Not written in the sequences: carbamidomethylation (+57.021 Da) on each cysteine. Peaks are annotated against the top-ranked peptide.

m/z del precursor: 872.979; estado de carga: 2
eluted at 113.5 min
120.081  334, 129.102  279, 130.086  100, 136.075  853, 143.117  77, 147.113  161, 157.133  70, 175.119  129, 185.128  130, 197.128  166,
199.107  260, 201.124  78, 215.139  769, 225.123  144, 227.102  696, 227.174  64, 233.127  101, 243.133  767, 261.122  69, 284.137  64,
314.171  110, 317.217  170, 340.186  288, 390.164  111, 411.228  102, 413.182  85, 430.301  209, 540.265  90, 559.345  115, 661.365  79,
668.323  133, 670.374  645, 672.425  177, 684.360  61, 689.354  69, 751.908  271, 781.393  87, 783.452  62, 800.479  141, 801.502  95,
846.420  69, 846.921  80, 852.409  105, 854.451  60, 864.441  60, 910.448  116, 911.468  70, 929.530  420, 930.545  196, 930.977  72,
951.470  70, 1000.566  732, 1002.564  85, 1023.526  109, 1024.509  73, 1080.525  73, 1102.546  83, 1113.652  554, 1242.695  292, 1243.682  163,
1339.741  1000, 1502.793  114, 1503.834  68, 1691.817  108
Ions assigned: 147.113 y1 +K, 317.217 y3 +GI, 430.301 y4 +L, 559.345 y5 +E, 672.425 y6 +L, 800.479 y7 +Q, 929.530 y8 +E, 1000.566 y9 +A, 1113.652 y10 +L, 1242.695 y11 +E, 1339.741 y12 +P, 670.374 y12²⁺, 1502.793 y13 +Y, 751.908 y13²⁺, 243.133 b2 +EI, 129.102 y1-H2O, 130.086 y1-NH3, 783.452 y7-NH3, 661.365 y12-H2O²⁺, 225.123 b2-H2O, 215.139 a2, 157.133 internal-LA-CO, 185.128 internal-LA, 199.107 internal-PE-CO, 227.102 internal-PE, 233.127 internal-YP-CO, 261.122 internal-YP, 314.171 internal-ELA, 340.186 internal-PEL, 390.164 internal-YPE, 540.265 internal-PELAE, 668.323 internal-PELAEQ, 136.075 Imm-Y
Best hit: EIYPELAEQLELGIK
Match probability: 90%
PTMs: none; Calculated monoisotopic mass: 1743.9295 Da; Matched intensity: 77%; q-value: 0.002; From protein: Transketolase (BATR1942_06975, A0ABM5LWU4); Location: 320-334; Species: Bacillus atrophaeus; Measured neutral mass: 1743.943 Da

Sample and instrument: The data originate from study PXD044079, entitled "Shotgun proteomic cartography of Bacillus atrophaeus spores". Derived from Bacillus atrophaeus ATCC 9372. Spore proteins briefly migrated on SDS-PAGE, excised as a single band, trypsin digested, and analysed by LC-MS/MS on a Q Exactive HF. Sample conditions: strain: ATCC 9372; material: spores; extract: SDS-PAGE single band, trypsin digest. The protease here was trypsin. Data acquired on Q Exactive HF.